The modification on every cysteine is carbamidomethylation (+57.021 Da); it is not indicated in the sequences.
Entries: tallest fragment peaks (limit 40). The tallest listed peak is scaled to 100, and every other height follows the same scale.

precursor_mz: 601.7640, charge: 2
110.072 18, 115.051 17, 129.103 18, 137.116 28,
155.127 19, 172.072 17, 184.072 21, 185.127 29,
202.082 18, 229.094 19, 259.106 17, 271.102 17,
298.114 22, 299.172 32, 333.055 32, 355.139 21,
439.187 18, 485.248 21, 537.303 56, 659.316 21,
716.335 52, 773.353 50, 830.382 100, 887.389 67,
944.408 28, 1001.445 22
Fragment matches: 185.127: y1 +R[+10.0083]; 299.172: y3 +GG; 485.248: y4 +W; 659.316: y6 +SS; 716.335: y7 +G; 773.353: y8 +G; 830.382: y9 +G; 887.389: y10 +G; 944.408: y11 +G; 1001.445: y12 +G; 202.082: b3 +SGG; 259.106: b4 +G; 184.072: b3-H2O; 298.114: b5-H2O; 355.139: b6-H2O; 115.051: internal GG; 172.072: internal GGG; 229.094: internal GGGG
Candidate sequences: {"SGGGGGGGGSSWGGR[+10.0083]": "almost certain"}
Calculated mass: 1201.5100 Da
Precursor error: +2.9 ppm
Matched intensity: 74%
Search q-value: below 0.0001
Source protein: Heterogeneous nuclear ribonucleoprotein A0 (HNRNPA0, Q13151)
Position in protein: 270-284

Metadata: Conditions of this sample: organism: Homo sapiens; hepatitis C virus; strain: Huh7.5; material: cell lysate streptavidin pull-down; extract: biotinylated proteins, streptavidin enrichment, in-gel trypsin digest. Digestion of the proteins employed trypsin. Which instrument and fragmentation? Q Exactive and HCD.